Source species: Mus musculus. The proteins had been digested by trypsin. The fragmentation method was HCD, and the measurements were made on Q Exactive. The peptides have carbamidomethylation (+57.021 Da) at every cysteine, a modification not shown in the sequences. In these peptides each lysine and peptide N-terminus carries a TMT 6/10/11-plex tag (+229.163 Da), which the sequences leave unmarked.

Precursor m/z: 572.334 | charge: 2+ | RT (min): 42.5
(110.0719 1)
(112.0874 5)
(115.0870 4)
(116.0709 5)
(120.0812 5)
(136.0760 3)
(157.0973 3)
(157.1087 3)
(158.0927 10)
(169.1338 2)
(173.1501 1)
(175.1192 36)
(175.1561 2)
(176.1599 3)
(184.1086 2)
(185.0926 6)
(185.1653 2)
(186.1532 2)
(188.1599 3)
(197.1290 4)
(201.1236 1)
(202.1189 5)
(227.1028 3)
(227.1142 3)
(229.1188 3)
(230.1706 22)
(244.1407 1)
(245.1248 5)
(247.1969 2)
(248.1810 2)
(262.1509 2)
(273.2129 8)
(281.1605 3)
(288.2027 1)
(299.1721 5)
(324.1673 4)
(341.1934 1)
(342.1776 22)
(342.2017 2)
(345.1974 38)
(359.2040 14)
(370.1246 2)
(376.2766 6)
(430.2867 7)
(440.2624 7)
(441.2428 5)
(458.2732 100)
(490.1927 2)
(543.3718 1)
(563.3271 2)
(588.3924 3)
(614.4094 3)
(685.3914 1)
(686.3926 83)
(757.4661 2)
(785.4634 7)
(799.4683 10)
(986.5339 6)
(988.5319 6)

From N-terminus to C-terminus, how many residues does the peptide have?
It contains 8 residues.

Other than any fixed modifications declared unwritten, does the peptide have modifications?
No reportable modification.

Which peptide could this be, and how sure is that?
DLLDVPSR
Match probability: 0.99

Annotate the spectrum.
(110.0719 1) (none)
(112.0874 5) (imm(R-NH3))
(115.0870 4) (none)
(116.0709 5) (none)
(120.0812 5) (none)
(136.0760 3) (none)
(157.0973 3) (internal PS-CO)
(157.1087 3) (y1-H2O)
(158.0927 10) (y1-NH3)
(169.1338 2) (internal VP-CO)
(173.1501 1) (none)
(175.1192 36) (y1)
(175.1561 2) (none)
(176.1599 3) (none)
(184.1086 2) (none)
(185.0926 6) (internal PS)
(185.1653 2) (none)
(186.1532 2) (none)
(188.1599 3) (none)
(197.1290 4) (internal VP)
(201.1236 1) (internal LD-CO)
(202.1189 5) (none)
(227.1028 3) (none)
(227.1142 3) (none)
(229.1188 3) (internal LD)
(230.1706 22) (cleaved tag)
(244.1407 1) (y2-H2O)
(245.1248 5) (y2-NH3)
(247.1969 2) (none)
(248.1810 2) (none)
(262.1509 2) (y2)
(273.2129 8) (none)
(281.1605 3) (none)
(288.2027 1) (none)
(299.1721 5) (none)
(324.1673 4) (none)
(341.1934 1) (y3-H2O)
(342.1776 22) (y3-NH3)
(342.2017 2) (internal LLD)
(345.1974 38) (b1)
(359.2040 14) (y3)
(370.1246 2) (none)
(376.2766 6) (none)
(430.2867 7) (a2)
(440.2624 7) (y4-H2O)
(441.2428 5) (y4-NH3)
(458.2732 100) (none)
(490.1927 2) (none)
(543.3718 1) (a3)
(563.3271 2) (precursor-H2O(2+))
(588.3924 3) (none)
(614.4094 3) (none)
(685.3914 1) (none)
(686.3926 83) (b4)
(757.4661 2) (a5)
(785.4634 7) (b5)
(799.4683 10) (y7)
(986.5339 6) (none)
(988.5319 6) (none)

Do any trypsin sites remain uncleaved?
It has none.